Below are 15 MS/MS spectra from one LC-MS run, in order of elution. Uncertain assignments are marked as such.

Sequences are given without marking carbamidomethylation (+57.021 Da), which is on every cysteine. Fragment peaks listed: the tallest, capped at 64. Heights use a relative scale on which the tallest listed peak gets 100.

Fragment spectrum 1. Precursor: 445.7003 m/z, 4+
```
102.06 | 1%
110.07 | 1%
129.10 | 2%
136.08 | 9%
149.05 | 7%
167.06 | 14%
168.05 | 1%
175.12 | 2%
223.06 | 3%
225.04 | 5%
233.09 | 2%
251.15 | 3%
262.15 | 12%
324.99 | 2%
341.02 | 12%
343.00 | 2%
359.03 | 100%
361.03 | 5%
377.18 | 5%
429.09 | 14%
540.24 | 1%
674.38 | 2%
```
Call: LHDEKEETSGNYDSR
Posterior probability: 90%
Peak identities:
m/z 102.06: imm. E
m/z 110.07: imm. H
m/z 136.08: imm. Y
m/z 175.12: y(1)
m/z 251.15: b(2)
m/z 262.15: y(2)
m/z 377.18: y(3)
m/z 540.24: y(4)

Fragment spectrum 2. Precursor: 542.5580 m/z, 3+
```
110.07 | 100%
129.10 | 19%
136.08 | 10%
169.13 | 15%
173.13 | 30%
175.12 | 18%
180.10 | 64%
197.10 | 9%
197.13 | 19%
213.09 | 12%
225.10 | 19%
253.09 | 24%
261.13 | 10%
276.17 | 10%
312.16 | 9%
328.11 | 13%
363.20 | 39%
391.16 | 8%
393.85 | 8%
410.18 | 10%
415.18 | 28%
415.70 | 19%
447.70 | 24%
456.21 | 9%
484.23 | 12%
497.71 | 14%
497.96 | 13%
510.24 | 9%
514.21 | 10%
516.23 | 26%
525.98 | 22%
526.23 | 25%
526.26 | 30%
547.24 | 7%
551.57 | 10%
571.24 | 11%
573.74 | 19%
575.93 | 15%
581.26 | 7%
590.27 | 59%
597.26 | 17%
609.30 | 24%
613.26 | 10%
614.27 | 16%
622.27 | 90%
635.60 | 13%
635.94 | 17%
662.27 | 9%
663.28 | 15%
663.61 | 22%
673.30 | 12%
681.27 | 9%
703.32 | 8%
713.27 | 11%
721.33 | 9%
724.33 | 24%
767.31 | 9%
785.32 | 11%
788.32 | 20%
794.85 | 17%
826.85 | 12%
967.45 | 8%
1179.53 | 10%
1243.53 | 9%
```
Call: TVEDADM[Oxidation]DREDGEK
Posterior probability: 60%
Peak identities:
m/z 129.10: y(1)-H2O
m/z 173.13: a(2)
m/z 312.16: b(3)-H2O
m/z 516.23: b(5)
m/z 681.27: y(12)-CH4SO++
m/z 713.27: y(12)++

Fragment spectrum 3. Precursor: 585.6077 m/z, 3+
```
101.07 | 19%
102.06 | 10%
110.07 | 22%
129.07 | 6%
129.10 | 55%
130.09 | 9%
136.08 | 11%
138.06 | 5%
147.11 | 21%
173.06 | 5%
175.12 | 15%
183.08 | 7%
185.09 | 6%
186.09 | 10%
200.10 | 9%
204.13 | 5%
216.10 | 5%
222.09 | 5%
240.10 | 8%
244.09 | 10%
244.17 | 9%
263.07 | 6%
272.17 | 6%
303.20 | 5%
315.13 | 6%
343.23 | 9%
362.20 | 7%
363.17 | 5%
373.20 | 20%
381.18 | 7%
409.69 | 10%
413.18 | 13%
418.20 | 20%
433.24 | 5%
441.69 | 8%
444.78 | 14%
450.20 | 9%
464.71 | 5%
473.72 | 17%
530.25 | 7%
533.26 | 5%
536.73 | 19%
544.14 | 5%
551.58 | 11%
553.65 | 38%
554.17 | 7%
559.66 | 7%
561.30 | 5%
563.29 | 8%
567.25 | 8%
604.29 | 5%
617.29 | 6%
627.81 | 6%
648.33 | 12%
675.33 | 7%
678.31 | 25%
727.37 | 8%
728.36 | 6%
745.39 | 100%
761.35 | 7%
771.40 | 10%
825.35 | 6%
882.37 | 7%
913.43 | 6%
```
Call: KSM[Oxidation]SLDM[Oxidation]GQPSQANTK
Posterior probability: 99%
Peak identities:
m/z 101.07: imm. Q
m/z 129.10: y(1)-H2O
m/z 130.09: y(1)-NH3
m/z 147.11: y(1)
m/z 362.20: y(3)
m/z 363.17: b(3)
m/z 373.20: y(7)++
m/z 413.18: b(7)++
m/z 433.24: y(4)
m/z 441.69: b(8)++
m/z 450.20: b(4)
m/z 530.25: y(10)-H2O++
m/z 561.30: y(5)
m/z 563.29: b(5)
m/z 648.33: y(6)
m/z 678.31: b(6)
m/z 727.37: y(7)-H2O
m/z 728.36: y(7)-NH3
m/z 745.39: y(7)
m/z 761.35: b(7)-CH4SO
m/z 825.35: b(7)
m/z 882.37: b(8)
m/z 913.43: y(9)-NH3

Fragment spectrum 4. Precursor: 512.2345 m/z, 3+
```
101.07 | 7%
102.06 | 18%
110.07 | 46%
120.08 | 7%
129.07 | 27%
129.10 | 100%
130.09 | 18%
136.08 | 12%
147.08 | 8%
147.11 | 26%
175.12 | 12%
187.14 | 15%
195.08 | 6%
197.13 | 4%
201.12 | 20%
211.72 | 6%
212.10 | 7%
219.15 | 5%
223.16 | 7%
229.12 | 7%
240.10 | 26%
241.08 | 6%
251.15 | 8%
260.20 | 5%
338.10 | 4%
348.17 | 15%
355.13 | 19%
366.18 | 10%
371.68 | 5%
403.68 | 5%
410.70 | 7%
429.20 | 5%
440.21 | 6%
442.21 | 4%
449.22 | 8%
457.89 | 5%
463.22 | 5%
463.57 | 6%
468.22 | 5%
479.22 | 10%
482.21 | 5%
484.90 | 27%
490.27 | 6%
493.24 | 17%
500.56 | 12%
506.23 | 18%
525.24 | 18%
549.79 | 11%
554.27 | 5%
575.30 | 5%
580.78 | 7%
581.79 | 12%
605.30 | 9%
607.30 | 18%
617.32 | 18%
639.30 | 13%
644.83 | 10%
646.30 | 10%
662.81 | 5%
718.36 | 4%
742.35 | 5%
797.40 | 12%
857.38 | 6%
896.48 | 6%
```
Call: EQDIKDHDM[Oxidation]M[Oxidation]LK
Posterior probability: 99%
Peak identities:
m/z 101.07: imm. Q
m/z 102.06: a(1)
m/z 110.07: imm. H
m/z 129.10: y(1)-H2O
m/z 130.09: y(1)-NH3
m/z 147.11: y(1)
m/z 240.10: b(2)-H2O
m/z 241.08: b(2)-NH3
m/z 260.20: y(2)
m/z 355.13: b(3)-H2O
m/z 371.68: y(6)-CH4SO++
m/z 403.68: y(6)++
m/z 482.21: b(8)-H2O++
m/z 490.27: y(4)-CH4SO
m/z 493.24: y(8)-CH4SO++
m/z 506.23: prec-H2O+++
m/z 525.24: y(8)++
m/z 549.79: y(9)-CH4SO++
m/z 554.27: y(4)
m/z 581.79: y(9)++
m/z 605.30: y(5)-CH4SO
m/z 607.30: y(10)-CH4SO++
m/z 639.30: y(10)++
m/z 742.35: y(6)-CH4SO
m/z 857.38: y(7)-CH4SO

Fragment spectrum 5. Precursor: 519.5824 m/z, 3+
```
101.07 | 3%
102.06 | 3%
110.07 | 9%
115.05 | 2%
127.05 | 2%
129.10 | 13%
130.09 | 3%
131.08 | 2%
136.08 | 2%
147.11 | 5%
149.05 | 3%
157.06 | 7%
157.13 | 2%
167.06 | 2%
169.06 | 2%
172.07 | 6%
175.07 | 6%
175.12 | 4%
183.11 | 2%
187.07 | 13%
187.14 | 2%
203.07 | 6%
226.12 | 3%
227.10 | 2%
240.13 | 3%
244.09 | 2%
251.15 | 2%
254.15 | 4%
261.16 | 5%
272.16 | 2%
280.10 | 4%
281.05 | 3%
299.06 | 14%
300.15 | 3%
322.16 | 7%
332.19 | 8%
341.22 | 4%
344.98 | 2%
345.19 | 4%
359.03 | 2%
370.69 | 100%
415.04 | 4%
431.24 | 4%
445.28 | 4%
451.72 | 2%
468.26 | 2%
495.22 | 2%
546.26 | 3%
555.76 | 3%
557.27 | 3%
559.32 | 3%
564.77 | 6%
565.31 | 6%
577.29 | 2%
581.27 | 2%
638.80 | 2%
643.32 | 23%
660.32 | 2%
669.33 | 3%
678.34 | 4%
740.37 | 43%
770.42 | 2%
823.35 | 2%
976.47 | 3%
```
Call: SDQLHSSNENLANK
Posterior probability: 99%
Peak identities:
m/z 101.07: imm. Q
m/z 102.06: imm. E
m/z 110.07: imm. H
m/z 129.10: y(1)-H2O
m/z 130.09: y(1)-NH3
m/z 131.08: y(2)++
m/z 147.11: y(1)
m/z 175.07: a(2)
m/z 203.07: b(2)
m/z 261.16: y(2)
m/z 332.19: y(3)
m/z 445.28: y(4)
m/z 557.27: y(10)++
m/z 559.32: y(5)
m/z 581.27: b(5)
m/z 669.33: y(12)-NH3++
m/z 976.47: y(9)

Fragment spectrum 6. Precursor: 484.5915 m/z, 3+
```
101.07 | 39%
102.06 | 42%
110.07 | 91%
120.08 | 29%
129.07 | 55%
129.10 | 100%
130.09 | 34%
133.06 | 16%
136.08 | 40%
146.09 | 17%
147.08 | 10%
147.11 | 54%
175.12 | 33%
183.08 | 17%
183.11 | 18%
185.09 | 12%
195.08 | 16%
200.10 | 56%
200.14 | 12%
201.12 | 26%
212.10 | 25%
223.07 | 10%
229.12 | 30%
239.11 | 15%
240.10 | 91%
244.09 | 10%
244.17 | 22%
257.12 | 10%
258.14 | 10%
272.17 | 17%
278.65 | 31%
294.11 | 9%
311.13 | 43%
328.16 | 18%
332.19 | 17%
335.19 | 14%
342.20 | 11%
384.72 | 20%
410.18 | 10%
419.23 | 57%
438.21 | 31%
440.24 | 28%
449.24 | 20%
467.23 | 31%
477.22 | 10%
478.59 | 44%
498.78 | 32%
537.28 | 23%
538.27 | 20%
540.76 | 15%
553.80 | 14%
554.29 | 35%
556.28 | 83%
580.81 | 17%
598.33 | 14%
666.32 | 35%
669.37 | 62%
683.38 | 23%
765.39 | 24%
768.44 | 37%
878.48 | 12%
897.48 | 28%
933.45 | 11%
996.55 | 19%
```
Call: QQAQVEVIHSGQK
Posterior probability: 99%
Peak identities:
m/z 101.07: a(1)
m/z 102.06: imm. E
m/z 110.07: imm. H
m/z 129.10: y(1)-H2O
m/z 130.09: y(1)-NH3
m/z 147.11: y(1)
m/z 200.10: internal QA
m/z 201.12: internal VE-CO
m/z 229.12: internal VE
m/z 239.11: b(2)-H2O
m/z 240.10: b(2)-NH3
m/z 257.12: b(2)
m/z 258.14: y(2)-NH3
m/z 278.65: y(5)++
m/z 311.13: b(3)-NH3
m/z 328.16: b(3)
m/z 332.19: y(3)
m/z 335.19: y(6)++
m/z 384.72: y(7)++
m/z 410.18: internal HSGQ
m/z 419.23: y(4)
m/z 438.21: b(4)-H2O
m/z 440.24: y(8)-H2O++
m/z 449.24: y(8)++
m/z 478.59: prec-H2O+++
m/z 498.78: y(9)++
m/z 537.28: b(5)-H2O
m/z 553.80: y(10)-H2O++
m/z 554.29: y(10)-NH3++
m/z 556.28: y(5)
m/z 598.33: y(11)++
m/z 666.32: b(6)-H2O
m/z 669.37: y(6)
m/z 765.39: b(7)-H2O
m/z 768.44: y(7)
m/z 878.48: b(8)-H2O
m/z 897.48: y(8)
m/z 996.55: y(9)

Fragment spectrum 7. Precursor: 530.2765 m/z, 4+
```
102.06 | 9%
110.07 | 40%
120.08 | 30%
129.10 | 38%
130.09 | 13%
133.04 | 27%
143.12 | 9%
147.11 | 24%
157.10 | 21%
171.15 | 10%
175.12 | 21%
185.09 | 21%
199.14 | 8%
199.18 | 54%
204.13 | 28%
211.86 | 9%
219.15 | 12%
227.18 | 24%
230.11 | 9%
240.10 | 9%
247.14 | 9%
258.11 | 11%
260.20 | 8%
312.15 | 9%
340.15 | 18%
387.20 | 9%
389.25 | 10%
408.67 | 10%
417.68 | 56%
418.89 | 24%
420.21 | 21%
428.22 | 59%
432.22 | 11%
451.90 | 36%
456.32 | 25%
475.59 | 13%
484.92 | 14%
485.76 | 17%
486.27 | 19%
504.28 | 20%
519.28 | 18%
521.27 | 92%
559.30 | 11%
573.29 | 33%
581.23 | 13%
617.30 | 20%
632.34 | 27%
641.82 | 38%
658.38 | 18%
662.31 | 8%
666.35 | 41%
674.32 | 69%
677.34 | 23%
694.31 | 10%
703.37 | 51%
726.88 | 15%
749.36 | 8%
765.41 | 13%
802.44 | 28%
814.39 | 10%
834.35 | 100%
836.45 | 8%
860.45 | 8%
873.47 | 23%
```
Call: DRPHEGTRPVHAVFVSEGK
Posterior probability: 90%
Peak identities:
m/z 102.06: imm. E
m/z 110.07: imm. H
m/z 120.08: imm. F
m/z 129.10: y(1)-H2O
m/z 130.09: y(1)-NH3
m/z 147.11: y(1)
m/z 204.13: y(2)
m/z 420.21: y(4)
m/z 428.22: b(11)+++
m/z 451.90: b(12)+++
m/z 484.92: b(13)+++
m/z 519.28: y(5)
m/z 573.29: b(10)++
m/z 641.82: b(11)++
m/z 666.35: y(6)
m/z 677.34: b(12)++
m/z 726.88: b(13)++
m/z 765.41: y(7)
m/z 836.45: y(8)
Likely co-fragmented peptide: LLCGGGAAADR (2+, m/z 530.76): y(1) 175.12, b(2) 227.18, b(3) 387.20, y(4) 432.22, y(7) 617.30, y(8) 674.32, y(9) 834.35

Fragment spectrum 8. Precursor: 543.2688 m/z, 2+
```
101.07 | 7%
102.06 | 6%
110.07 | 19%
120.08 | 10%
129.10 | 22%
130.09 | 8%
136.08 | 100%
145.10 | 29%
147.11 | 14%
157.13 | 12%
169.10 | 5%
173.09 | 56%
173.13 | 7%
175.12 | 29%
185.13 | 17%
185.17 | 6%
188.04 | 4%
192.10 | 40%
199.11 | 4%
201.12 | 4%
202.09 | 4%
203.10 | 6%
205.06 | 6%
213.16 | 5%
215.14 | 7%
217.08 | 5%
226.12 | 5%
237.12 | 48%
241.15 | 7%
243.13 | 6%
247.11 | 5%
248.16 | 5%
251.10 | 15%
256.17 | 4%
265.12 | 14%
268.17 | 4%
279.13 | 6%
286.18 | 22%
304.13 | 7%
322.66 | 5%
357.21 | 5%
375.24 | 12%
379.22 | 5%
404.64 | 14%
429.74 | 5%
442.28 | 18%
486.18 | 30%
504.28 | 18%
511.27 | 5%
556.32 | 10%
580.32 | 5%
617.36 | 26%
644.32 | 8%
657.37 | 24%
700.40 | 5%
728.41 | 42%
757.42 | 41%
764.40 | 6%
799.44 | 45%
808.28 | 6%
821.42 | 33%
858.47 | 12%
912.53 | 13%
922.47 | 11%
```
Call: YTGM[Oxidation]LETVR
Posterior probability: 99%
Peak identities:
m/z 102.06: imm. E
m/z 136.08: imm. Y
m/z 175.12: y(1)
m/z 237.12: a(2)
m/z 247.11: b(2)-H2O
m/z 265.12: b(2)
m/z 304.13: b(3)-H2O
m/z 375.24: y(3)
m/z 504.28: y(4)
m/z 511.27: prec-CH4SO++
m/z 617.36: y(5)
m/z 700.40: y(6)-CH4SO
m/z 757.42: y(7)-CH4SO
m/z 764.40: y(6)
m/z 821.42: y(7)
m/z 858.47: y(8)-CH4SO
m/z 922.47: y(8)

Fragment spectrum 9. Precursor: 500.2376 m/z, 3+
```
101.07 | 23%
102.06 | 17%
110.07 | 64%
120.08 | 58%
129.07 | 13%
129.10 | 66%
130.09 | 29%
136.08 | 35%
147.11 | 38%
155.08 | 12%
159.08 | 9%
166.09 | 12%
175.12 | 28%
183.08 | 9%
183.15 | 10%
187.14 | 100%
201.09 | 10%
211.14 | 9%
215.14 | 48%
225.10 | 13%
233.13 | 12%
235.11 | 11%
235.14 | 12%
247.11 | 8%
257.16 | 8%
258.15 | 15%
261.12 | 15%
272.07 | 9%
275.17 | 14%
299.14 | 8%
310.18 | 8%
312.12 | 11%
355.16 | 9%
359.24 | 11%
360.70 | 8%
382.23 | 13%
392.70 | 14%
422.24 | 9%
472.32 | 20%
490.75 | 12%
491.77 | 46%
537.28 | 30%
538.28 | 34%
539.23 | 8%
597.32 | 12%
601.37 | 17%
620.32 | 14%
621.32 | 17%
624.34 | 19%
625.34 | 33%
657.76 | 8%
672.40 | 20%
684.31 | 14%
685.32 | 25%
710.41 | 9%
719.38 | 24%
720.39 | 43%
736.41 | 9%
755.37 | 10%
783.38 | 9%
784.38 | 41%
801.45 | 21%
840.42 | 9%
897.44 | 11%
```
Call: HSFKDEGEFFQK
Posterior probability: 90%
Peak identities:
m/z 101.07: imm. Q
m/z 102.06: imm. E
m/z 110.07: imm. H
m/z 120.08: imm. F
m/z 129.10: y(1)-H2O
m/z 130.09: y(1)-NH3
m/z 147.11: y(1)
m/z 225.10: b(2)
m/z 257.16: y(2)-H2O
m/z 258.15: y(2)-NH3
m/z 275.17: y(2)
m/z 299.14: b(5)-H2O++
m/z 422.24: y(3)
m/z 539.23: b(9)++
m/z 755.37: y(6)
Likely co-fragmented peptide: QAEAELALR (2+, m/z 500.78): y(1) 175.12, y(3) 359.24, y(4) 472.32, y(5) 601.37, y(6) 672.40, y(7) 801.45

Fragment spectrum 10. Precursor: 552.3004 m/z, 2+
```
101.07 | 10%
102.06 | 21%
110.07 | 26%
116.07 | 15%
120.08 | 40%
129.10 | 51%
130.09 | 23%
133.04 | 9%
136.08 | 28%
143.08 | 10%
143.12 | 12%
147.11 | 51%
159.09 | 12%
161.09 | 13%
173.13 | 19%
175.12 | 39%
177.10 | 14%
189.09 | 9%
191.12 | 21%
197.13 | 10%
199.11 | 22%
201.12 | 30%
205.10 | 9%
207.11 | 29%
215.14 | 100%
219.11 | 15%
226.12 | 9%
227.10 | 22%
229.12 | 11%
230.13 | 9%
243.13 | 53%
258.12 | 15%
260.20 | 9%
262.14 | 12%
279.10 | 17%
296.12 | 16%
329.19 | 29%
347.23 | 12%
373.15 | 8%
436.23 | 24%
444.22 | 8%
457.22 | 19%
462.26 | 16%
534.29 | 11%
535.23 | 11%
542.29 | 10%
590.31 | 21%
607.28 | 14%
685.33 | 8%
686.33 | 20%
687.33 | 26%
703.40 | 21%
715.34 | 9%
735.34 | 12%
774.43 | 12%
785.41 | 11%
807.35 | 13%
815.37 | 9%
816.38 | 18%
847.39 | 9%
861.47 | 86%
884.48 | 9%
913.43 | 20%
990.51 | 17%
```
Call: LESALQDTVK
Posterior probability: 99%
Peak identities:
m/z 101.07: imm. Q
m/z 102.06: imm. E
m/z 129.10: y(1)-H2O
m/z 130.09: y(1)-NH3
m/z 147.11: y(1)
m/z 215.14: a(2)
m/z 243.13: b(2)
m/z 347.23: y(3)
m/z 462.26: y(4)
m/z 590.31: y(5)
m/z 703.40: y(6)
m/z 774.43: y(7)
m/z 861.47: y(8)
m/z 990.51: y(9)

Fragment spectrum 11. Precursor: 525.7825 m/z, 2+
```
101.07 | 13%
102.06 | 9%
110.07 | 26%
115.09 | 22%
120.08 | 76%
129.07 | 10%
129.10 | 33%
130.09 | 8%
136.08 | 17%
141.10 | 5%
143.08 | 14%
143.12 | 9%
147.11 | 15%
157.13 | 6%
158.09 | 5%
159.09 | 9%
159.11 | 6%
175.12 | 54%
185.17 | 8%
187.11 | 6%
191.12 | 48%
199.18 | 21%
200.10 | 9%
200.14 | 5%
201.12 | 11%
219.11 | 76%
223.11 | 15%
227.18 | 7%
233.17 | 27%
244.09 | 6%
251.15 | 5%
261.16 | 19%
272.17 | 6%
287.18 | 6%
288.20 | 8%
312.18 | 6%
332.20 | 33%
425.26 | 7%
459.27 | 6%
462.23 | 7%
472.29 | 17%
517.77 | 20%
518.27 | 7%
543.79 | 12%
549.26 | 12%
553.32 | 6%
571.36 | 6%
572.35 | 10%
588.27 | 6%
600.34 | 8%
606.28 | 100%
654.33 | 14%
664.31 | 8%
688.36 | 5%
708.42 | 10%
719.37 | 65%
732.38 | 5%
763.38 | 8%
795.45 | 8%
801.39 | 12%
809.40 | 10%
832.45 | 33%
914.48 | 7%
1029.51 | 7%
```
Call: AFLLGSTADR
Posterior probability: 99%
Peak identities:
m/z 120.08: imm. F
m/z 158.09: y(1)-NH3
m/z 175.12: y(1)
m/z 191.12: a(2)
m/z 199.18: internal LL-CO
m/z 219.11: b(2)
m/z 227.18: internal LL
m/z 233.17: internal FL-CO
m/z 261.16: internal FL
m/z 332.20: b(3)
m/z 462.23: y(4)
m/z 549.26: y(5)
m/z 588.27: y(6)-H2O
m/z 606.28: y(6)
m/z 719.37: y(7)
m/z 832.45: y(8)

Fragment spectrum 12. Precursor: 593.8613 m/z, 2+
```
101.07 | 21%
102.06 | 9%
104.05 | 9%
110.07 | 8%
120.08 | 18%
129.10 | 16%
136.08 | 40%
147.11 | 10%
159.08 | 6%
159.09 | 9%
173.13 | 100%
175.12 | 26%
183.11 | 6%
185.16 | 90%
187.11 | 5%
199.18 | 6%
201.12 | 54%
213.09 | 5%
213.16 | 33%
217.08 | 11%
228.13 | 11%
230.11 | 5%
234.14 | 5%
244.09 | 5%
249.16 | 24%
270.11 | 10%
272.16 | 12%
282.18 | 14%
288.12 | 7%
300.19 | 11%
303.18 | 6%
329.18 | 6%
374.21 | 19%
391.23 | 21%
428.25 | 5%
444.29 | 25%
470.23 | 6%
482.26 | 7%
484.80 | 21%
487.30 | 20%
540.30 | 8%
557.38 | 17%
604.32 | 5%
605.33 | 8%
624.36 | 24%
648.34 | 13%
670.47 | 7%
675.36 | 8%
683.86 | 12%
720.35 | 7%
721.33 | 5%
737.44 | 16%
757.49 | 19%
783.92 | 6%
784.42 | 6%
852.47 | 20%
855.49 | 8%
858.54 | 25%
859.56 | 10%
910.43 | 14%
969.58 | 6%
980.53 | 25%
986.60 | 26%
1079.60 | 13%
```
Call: TVQTSLLGLVR
Posterior probability: 99%
Peak identities:
m/z 101.07: imm. Q
m/z 173.13: a(2)
m/z 175.12: y(1)
m/z 183.11: b(2)-H2O
m/z 201.12: b(2)
m/z 329.18: b(3)
m/z 444.29: y(4)
m/z 484.80: y(9)-H2O++
m/z 557.38: y(5)
m/z 670.47: y(6)
m/z 757.49: y(7)
m/z 858.54: y(8)
m/z 969.58: y(9)-NH3
m/z 986.60: y(9)
Likely co-fragmented peptide: LVSLASEVQDLHLAQR (3+, m/z 593.66): b(2) 213.16, b(3) 300.19, y(2) 303.18, y(3) 374.21, y(4) 487.30, y(5) 624.36, y(6) 737.44, y(7) 852.47, y(8) 980.53, y(9) 1079.60

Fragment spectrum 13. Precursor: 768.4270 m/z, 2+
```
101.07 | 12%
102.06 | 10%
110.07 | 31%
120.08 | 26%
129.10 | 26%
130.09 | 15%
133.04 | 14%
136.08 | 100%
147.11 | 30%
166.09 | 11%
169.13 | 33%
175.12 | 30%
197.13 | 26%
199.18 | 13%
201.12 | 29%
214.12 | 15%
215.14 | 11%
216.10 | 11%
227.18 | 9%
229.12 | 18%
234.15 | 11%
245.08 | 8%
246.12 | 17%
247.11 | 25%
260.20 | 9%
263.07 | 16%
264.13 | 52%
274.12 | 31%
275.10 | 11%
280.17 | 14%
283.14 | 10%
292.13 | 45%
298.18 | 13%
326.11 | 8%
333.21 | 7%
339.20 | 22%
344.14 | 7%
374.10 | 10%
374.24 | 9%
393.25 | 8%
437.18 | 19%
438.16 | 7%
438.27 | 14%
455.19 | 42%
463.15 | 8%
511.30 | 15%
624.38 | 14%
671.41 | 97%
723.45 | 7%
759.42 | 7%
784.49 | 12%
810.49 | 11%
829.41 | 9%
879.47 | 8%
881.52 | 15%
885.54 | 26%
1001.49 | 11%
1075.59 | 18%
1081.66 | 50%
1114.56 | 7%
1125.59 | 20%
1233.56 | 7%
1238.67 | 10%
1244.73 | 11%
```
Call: QYYPVTIPLQVSK
Posterior probability: 99%
Peak identities:
m/z 101.07: a(1)
m/z 129.10: y(1)-H2O
m/z 130.09: y(1)-NH3
m/z 136.08: imm. Y
m/z 147.11: y(1)
m/z 169.13: internal PV-CO
m/z 197.13: internal PV
m/z 201.12: internal VT
m/z 215.14: internal TI
m/z 234.15: y(2)
m/z 264.13: a(2)
m/z 274.12: b(2)-H2O
m/z 275.10: b(2)-NH3
m/z 280.17: internal PVT-H2O
m/z 292.13: b(2)
m/z 298.18: internal PVT
m/z 333.21: y(3)
m/z 339.20: internal PLQ
m/z 437.18: b(3)-H2O
m/z 438.16: b(3)-NH3
m/z 438.27: internal PLQV
m/z 455.19: b(3)
m/z 671.41: y(6)
m/z 759.42: prec-H2O++
m/z 784.49: y(7)
m/z 885.54: y(8)
m/z 1081.66: y(10)
m/z 1244.73: y(11)

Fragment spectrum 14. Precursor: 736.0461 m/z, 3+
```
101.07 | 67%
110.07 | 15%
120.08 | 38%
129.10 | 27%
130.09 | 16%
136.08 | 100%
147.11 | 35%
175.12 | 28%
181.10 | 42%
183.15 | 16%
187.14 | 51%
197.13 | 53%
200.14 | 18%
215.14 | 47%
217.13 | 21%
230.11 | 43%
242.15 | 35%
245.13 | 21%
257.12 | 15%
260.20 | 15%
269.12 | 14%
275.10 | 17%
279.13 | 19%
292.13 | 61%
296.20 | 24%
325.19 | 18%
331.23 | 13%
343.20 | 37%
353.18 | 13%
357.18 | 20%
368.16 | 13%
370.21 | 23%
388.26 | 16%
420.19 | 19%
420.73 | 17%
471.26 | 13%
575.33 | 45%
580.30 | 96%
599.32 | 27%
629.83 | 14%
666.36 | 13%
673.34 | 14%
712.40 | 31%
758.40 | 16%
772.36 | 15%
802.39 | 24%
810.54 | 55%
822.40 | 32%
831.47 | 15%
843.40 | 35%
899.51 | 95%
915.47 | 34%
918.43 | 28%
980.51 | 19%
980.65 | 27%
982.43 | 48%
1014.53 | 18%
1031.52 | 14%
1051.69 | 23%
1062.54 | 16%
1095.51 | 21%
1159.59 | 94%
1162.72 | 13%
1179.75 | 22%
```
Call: TQLQQIQASLLCSM[Oxidation]EQALK
Posterior probability: 99%
Peak identities:
m/z 101.07: imm. Q
m/z 129.10: y(1)-H2O
m/z 130.09: y(1)-NH3
m/z 147.11: y(1)
m/z 230.11: b(2)
m/z 260.20: y(2)
m/z 325.19: b(3)-H2O
m/z 331.23: y(3)
m/z 343.20: b(3)
m/z 471.26: b(4)
m/z 599.32: b(5)
m/z 712.40: b(6)
m/z 758.40: y(7)-CH4SO
m/z 822.40: y(7)
m/z 918.43: y(8)-CH4SO
m/z 980.51: b(9)-H2O
m/z 982.43: y(8)
m/z 1031.52: y(9)-CH4SO
m/z 1095.51: y(9)
Likely co-fragmented peptide: YQQAGLPLIVLAGK (2+, m/z 735.94): b(2) 292.13, y(4) 388.26, b(3) 420.19, y(8) 810.54, y(10) 980.65, y(11) 1051.69, y(12) 1179.75

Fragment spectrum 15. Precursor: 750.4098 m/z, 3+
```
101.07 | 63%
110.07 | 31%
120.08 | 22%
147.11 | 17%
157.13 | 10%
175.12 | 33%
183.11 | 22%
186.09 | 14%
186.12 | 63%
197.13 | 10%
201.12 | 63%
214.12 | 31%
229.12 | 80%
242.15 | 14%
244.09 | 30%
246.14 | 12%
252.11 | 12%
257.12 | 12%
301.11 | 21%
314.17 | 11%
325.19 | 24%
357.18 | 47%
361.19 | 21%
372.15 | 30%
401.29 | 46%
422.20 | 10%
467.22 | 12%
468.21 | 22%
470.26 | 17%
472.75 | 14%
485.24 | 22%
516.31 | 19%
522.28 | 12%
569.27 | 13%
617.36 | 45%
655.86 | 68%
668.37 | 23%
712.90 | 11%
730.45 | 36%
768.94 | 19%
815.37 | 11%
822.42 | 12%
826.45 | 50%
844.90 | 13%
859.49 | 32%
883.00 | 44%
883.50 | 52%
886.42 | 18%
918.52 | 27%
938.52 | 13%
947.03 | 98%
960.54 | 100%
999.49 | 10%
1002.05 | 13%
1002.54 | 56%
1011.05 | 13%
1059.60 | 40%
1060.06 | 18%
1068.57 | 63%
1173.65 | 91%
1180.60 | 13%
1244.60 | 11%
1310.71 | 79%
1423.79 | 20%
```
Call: IDQGAIDLLHNVTELTDLLR
Posterior probability: 99%
Peak identities:
m/z 101.07: imm. Q
m/z 110.07: imm. H
m/z 175.12: y(1)
m/z 186.09: internal QG
m/z 186.12: internal NV-CO
m/z 201.12: a(2)
m/z 214.12: internal NV
m/z 229.12: b(2)
m/z 242.15: internal GAI
m/z 244.09: internal DQ
m/z 252.11: internal HN
m/z 257.12: internal QGA
m/z 301.11: internal DQG
m/z 357.18: b(3)
m/z 372.15: internal DQGA
m/z 401.29: y(3)
m/z 467.22: b(5)-H2O
m/z 468.21: b(5)-NH3
m/z 485.24: b(5)
m/z 516.31: y(4)
m/z 617.36: y(5)
m/z 655.86: y(11)++
m/z 730.45: y(6)
m/z 768.94: y(13)++
m/z 826.45: y(14)++
m/z 859.49: y(7)
m/z 883.00: y(15)++
m/z 883.50: y(15)++ isotope
m/z 918.52: y(16)++
m/z 938.52: y(17)-NH3++
m/z 947.03: y(17)++
m/z 960.54: y(8)
m/z 1002.05: y(18)-H2O++
m/z 1002.54: y(18)-NH3++
m/z 1011.05: y(18)++
m/z 1059.60: y(9)
m/z 1060.06: y(19)-NH3++
m/z 1068.57: y(19)++
m/z 1173.65: y(10)
m/z 1310.71: y(11)
m/z 1423.79: y(12)

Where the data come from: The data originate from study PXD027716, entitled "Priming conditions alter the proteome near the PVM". Species of origin: Mus musculus. The sample: strain: T. gondii ME49 expressing GFP and luciferase; material: bone marrow-derived dendritic cells; treatment: Toxoplasma gondii infection; time: 2 h post-infection. For digestion, trypsin was used. Data were collected with HCD fragmentation on Q Exactive HF.